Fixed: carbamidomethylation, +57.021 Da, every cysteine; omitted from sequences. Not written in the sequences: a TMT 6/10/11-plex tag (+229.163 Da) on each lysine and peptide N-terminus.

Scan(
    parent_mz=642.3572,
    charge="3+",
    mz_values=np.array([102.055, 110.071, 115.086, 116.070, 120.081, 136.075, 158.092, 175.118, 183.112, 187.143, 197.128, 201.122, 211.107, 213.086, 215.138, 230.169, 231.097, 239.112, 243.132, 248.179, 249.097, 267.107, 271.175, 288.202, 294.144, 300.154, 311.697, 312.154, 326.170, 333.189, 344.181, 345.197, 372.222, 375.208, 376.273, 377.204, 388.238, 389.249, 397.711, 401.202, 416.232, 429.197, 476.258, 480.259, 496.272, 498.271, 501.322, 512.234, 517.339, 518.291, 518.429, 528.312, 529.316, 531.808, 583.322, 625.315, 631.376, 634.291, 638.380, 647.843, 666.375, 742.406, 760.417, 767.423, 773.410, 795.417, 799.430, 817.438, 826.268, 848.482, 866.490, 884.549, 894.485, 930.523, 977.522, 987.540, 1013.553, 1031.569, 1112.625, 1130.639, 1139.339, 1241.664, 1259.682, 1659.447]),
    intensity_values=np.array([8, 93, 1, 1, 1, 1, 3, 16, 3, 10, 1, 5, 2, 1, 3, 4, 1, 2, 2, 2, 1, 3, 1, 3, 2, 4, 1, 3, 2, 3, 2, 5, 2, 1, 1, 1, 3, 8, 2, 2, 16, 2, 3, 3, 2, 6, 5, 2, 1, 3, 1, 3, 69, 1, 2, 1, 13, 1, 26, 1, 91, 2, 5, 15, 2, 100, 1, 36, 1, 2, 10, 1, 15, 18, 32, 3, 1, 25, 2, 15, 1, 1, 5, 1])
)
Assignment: DALHEVTIGELETIR 0.99
Monoisotopic mass: 1924.0468 Da; Mass error: +1.5 ppm; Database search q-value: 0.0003; Species: Nematostella vectensis
Ions assigned: 175.118 = y1+; 288.202 = y2+; 389.249 = y3+; 518.291 = y4+; 631.376 = y5+; 760.417 = y6+; 817.438 = y7+; 930.523 = y8+; 1031.569 = y9+; 1130.639 = y10+; 1259.682 = y11+; 345.197 = b1+; 416.232 = b2+; 529.316 = b3+; 666.375 = b4+; 795.417 = b5+; 894.485 = b6+; 498.271 = b7++; 583.322 = b9++; 647.843 = b10++; 158.092 = y1-NH3+; 271.175 = y2-NH3+; 372.222 = y3-NH3+; 742.406 = y6-H2O+; 799.430 = y7-H2O+; 1013.553 = y9-H2O+; 1112.625 = y10-H2O+; 1241.664 = y11-H2O+; 977.522 = b7-H2O+; 388.238 = a2+; 501.322 = a3+; 638.380 = a4+; 767.423 = a5+; 866.490 = a6+; 183.112 = internal-VT-H2O; 187.143 = internal-TI-CO; 197.128 = internal-TI-H2O; 201.122 = internal-VT; 213.086 = internal-ET-H2O; 215.138 = internal-TI; 231.097 = internal-ET; 239.112 = internal-HE-CO; 243.132 = internal-EL; 249.097 = internal-HE-H2O; 267.107 = internal-HE; 300.154 = internal-IGE; 326.170 = internal-LET-H2O; 344.181 = internal-LET; 401.202 = internal-TIGE; 429.197 = internal-GELE; 102.055 = E immonium; 110.071 = H immonium; 230.169 = tag ion

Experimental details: The origin of the sample is Nematostella vectensis. Experimental condition: material: decellularized mesoglea (extracellular matrix). Enzyme used for proteolysis: trypsin. The instrument was Q Exactive.